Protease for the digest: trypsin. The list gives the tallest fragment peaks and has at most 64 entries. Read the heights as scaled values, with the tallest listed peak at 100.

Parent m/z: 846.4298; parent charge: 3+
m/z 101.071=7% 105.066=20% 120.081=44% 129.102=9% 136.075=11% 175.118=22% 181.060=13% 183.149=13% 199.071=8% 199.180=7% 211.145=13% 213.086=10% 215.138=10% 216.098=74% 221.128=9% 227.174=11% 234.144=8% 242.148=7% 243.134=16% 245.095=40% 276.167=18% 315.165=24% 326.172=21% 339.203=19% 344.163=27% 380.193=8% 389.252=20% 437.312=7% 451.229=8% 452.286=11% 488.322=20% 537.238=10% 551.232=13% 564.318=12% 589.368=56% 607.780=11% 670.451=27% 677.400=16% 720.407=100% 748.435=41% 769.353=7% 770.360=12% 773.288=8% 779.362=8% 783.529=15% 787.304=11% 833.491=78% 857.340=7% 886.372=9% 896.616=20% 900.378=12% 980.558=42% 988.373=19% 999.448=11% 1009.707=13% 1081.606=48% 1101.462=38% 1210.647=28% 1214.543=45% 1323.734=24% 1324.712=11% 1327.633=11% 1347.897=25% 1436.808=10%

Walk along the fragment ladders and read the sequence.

Precursor m/z 846.4298, charge 3+, neutral mass 2536.268 Da.

y series, C-terminal residue first, counted from water plus a proton (19.018):
y1 175.118: +156.100 = R
y2 276.167: +101.049 = T
y3 389.252: +113.085 = L/I
y4 488.322: +99.070 = V
y5 589.368: +101.046 = T
y6 720.407: +131.039 = M
y7 833.491: +113.084 = L/I
y8 980.558: +147.067 = F
y9 1081.606: +101.048 = T
y10 1210.647: +129.041 = E
y11 1323.734: +113.087 = L/I
y12 1436.808: +113.074 = L/I
Going from the last y ion to the whole peptide (MH+): 1100.47 = an open gap

b ions in order from the N-terminus, measured from a proton (1.007):
b2 216.098: +215.091 = a gap (could be N + T, or Q + S, in either order)
b3 315.165: +99.067 = V
b? 857.340: +542.175 = an open gap
b? 988.373: +131.033 = M
b? 1101.462: +113.089 = L/I
b? 1214.543: +113.081 = L/I
b? 1327.633: +113.090 = L/I

What the steps support is (215.091 Da)V(542.175 Da)MLLLETFLMTVLTR; they leave the rest open. L = Leu or Ile.

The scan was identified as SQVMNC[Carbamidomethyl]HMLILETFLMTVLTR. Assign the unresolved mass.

215.091 = SQ (calculated 215.091)
542.175 = MNC[Carbamidomethyl]H (calculated 542.173)
The peptide's calculated mass is 2536.267 Da.

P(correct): 0.99
Labelled peaks: Imm-Q 101.071; Imm-F 120.081; y1 175.118; b2-17 199.071; int LI-28 199.180; int LT 215.138; b2 216.098; int LI 227.174; int LE 243.134; y2 276.167; b3 315.165; y3 389.252; y4 488.322; b9^2 551.232; y5 589.368; b10^2 607.780; y6 720.407; b13-18^2 770.360; b13^2 779.362; y7 833.491; b7 857.340; y8 980.558; b8 988.373; y9 1081.606; b9 1101.462; y10 1210.647; b10 1214.543; y11 1323.734; b11 1327.633; y12 1436.808
Another precursor seems to contribute: EHLALLAVPM[Oxidation]VPLQIILPLLISK (3+), giving y2 234.144; b3 380.193; b4 451.229; y6 670.451; b6 677.400; b7 748.435; y7 783.529; y8 896.616; y9 1009.707; y12 1347.897